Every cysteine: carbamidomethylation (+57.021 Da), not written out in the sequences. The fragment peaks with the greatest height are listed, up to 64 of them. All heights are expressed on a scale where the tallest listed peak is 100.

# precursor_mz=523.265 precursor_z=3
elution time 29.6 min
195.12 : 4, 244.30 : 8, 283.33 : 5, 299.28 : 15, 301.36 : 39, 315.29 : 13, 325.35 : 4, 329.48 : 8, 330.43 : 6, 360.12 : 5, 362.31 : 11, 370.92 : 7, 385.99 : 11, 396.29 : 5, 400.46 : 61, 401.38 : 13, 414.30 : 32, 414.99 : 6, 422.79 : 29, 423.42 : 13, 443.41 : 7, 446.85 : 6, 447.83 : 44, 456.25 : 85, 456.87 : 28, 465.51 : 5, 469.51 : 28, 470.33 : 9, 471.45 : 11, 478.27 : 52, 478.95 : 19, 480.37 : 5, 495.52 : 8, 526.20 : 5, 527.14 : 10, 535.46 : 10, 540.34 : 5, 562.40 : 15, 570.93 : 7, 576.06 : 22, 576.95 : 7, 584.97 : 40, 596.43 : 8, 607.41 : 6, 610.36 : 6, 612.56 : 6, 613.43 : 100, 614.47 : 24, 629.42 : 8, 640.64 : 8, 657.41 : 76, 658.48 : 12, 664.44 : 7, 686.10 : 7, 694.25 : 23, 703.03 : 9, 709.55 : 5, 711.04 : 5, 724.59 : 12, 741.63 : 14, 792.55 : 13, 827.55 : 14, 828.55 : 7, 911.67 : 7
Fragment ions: 244.30 = y2 +PK | 301.36 = y3 +G | 400.46 = y4 +V | 613.43 = y6 +NV | 741.63 = y7 +Q | 911.67 = y9 +P[Oxidation]G | 456.25 = y9 2+ | 471.45 = b4 | 657.41 = b6 +GE | 329.48 = b6 2+ | 385.99 = b7 2+ +P[Oxidation] | 827.55 = b8 +G | 414.30 = b8 2+ | 478.27 = b9 2+ +Q | 535.46 = b10 2+ +N | 584.97 = b11 2+ +V | 283.33 = y3-H2O | 596.43 = y6-NH3 | 724.59 = y7-NH3 | 694.25 = y14-H2O 2+ | 576.06 = b11-H2O 2+ | 443.41 = a4 | 629.42 = a6 | 401.38 = y4 isotope | 614.47 = y6 isotope | 658.48 = b6 isotope | 828.55 = b8 isotope
Candidate sequences:
1. YGLHGEP[Oxidation]GQNVVGPK (fairly high, 90%)
Formula: C69H106N20O22
Monoisotopic mass: 1566.7791 Da
Intensity explained: 65%
Cleavages seen: 9 of 14
Measured neutral mass: 1566.773 Da
Residues whose order the peaks leave open: Y1-H4, G5-E6, P14-K15

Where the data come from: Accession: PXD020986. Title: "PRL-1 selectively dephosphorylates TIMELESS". Sampled organism(s): Drosophila melanogaster. Sample details: strain: S2; material: cells, immunoprecipitated gel band. Proteins were subjected to digestion with trypsin. MS2 spectra: CID, acquired on LTQ Orbitrap Elite. Low-resolution MS/MS; allow 0.5 m/z on fragment masses.